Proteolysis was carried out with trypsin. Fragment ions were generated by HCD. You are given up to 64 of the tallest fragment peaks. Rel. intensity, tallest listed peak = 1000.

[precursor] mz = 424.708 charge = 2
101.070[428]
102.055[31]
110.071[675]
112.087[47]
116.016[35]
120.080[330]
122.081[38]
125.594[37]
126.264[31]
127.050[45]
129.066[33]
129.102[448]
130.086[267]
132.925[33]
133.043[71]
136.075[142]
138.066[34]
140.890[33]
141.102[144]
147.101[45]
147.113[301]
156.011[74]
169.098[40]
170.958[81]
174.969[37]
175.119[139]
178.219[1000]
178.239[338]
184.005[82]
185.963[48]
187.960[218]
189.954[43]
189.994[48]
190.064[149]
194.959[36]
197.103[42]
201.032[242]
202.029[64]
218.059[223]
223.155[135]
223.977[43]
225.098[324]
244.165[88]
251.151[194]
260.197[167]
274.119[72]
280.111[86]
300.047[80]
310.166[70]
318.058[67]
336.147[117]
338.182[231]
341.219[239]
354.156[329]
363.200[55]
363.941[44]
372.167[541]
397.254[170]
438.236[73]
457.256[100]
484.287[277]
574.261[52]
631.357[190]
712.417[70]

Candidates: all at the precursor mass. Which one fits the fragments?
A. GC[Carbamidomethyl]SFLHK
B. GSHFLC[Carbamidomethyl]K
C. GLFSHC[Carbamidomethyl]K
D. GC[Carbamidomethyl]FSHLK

Option D, GC[Carbamidomethyl]FSHLK.

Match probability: 99%
Ion assignments: 110.071 is Imm-H, 120.080 is Imm-F, 129.102 is y1-H2O, 130.086 is y1-NH3, 133.043 is Imm-C(cam), 147.113 is y1, 190.064 is a2, 218.059 is b2, 260.197 is y2, 338.182 is internal-SHL, 354.156 is internal-FSH-H2O, 372.167 is internal-FSH, 397.254 is y3, 484.287 is y4, 631.357 is y5